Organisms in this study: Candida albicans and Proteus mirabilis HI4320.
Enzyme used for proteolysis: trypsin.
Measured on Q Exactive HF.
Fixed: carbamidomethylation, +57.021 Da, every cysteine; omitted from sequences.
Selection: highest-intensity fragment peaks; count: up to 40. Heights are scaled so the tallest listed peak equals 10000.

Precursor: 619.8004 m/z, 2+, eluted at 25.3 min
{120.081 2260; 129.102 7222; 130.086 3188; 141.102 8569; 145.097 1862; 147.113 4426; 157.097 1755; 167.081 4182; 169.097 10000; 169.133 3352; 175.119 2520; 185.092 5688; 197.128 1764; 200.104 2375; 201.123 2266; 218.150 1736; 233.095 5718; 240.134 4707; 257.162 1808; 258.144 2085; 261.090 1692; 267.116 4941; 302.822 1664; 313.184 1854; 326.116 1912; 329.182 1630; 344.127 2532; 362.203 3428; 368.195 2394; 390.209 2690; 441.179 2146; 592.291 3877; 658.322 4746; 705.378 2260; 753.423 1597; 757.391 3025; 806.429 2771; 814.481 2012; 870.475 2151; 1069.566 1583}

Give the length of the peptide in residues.
11 residues long.

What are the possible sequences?
1. EMTATLTESQK | near certain

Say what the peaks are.
129.102  y1-H2O
130.086  y1-NH3
147.113  y1
233.095  a2
257.162  y2-H2O
258.144  y2-NH3
261.090  b2
344.127  b3-H2O
362.203  y3
592.291  y5
705.378  y6
806.429  y7

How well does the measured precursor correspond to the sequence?
Theory gives m/z 619.8003; the error is then +0.2 ppm.

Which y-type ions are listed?
y1, y3, y5, y6 and y7.

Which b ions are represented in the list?
b2.